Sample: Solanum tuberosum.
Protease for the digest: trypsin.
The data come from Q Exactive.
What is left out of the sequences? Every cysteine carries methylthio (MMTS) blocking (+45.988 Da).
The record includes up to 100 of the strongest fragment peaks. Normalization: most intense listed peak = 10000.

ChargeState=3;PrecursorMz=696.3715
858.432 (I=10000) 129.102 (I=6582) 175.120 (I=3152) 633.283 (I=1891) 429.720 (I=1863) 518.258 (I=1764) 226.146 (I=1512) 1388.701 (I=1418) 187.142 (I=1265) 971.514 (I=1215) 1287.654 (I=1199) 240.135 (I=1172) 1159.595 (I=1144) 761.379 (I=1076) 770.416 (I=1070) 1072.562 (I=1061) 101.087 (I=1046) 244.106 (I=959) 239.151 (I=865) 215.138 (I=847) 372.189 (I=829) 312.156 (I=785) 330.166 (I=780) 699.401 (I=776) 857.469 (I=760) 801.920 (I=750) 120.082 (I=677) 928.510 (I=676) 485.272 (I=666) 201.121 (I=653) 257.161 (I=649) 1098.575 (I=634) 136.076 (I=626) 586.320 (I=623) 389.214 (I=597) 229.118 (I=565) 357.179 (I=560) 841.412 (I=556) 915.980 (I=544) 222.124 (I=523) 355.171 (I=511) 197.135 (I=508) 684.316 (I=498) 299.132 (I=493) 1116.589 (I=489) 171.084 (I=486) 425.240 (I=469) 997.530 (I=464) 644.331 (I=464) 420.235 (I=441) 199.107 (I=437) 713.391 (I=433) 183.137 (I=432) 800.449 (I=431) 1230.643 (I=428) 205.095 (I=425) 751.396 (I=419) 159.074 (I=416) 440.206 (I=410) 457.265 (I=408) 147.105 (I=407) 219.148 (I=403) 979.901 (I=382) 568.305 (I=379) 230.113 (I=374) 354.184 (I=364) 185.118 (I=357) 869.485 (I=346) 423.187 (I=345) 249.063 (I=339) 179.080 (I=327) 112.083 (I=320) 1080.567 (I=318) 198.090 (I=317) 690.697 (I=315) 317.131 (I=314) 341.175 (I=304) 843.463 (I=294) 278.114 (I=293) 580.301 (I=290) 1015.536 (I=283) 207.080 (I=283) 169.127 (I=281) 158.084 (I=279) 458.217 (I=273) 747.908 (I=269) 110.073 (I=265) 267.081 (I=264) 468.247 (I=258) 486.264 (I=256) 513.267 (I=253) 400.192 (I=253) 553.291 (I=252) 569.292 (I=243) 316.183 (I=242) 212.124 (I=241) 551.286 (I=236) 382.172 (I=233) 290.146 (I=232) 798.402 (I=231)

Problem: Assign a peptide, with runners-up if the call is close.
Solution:
- KQDITITGASTLPKDEVDR, firm, 99%

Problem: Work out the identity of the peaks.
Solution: y1 +R at 175.120, y2 +D at 290.146, y3 +V at 389.214, y4 +E at 518.258, y5 +D at 633.283, y6 +K at 761.379, y7 +P at 858.432, y7++ at 429.720, y8 +L at 971.514, y8++ at 486.264, y9 +T at 1072.562, y10 +S at 1159.595, y10++ at 580.301, y11 +A at 1230.643, y12 +G at 1287.654, y12++ at 644.331, y13 +T at 1388.701, y14++ +I at 751.396, y15++ +T at 801.920, y17++ +DI at 915.980, b2 +KQ at 257.161, b3 +D at 372.189, b4 +I at 485.272, b5 +T at 586.320, b6 +I at 699.401, b7 +T at 800.449, b8 +G at 857.469, b9 +A at 928.510, b10 +S at 1015.536, b11 +T at 1116.589, y7-NH3 at 841.412, b2-H2O at 239.151, b2-NH3 at 240.135, b4-NH3 at 468.247, b5-H2O at 568.305, b5-NH3 at 569.292, b8-H2O++ at 420.235, b10-H2O at 997.530, b11-H2O at 1098.575, precursor-NH3+++ at 690.697, internal IT-CO at 187.142, internal DI-CO at 201.121, internal IT at 215.138, internal DI at 229.118, internal TGA at 230.113, internal DIT-H2O at 312.156, internal DIT at 330.166, internal QDI at 357.179, internal PKDEVD at 684.316

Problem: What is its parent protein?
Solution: Uncharacterized protein (KY290_009201, A0ABQ7WAK7), residues 544 to 562.

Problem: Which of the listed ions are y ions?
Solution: y1, y2, y3, y4, y5, y6, y7, y8, y9, y10, y11, y12, y13, y14, y15 and y17.

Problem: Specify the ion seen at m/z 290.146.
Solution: m/z 290.146, ion y2, the last 2 residues (DR), charge 1+.

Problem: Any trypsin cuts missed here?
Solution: Cleavage did not occur after K1 and K14; the total is 2.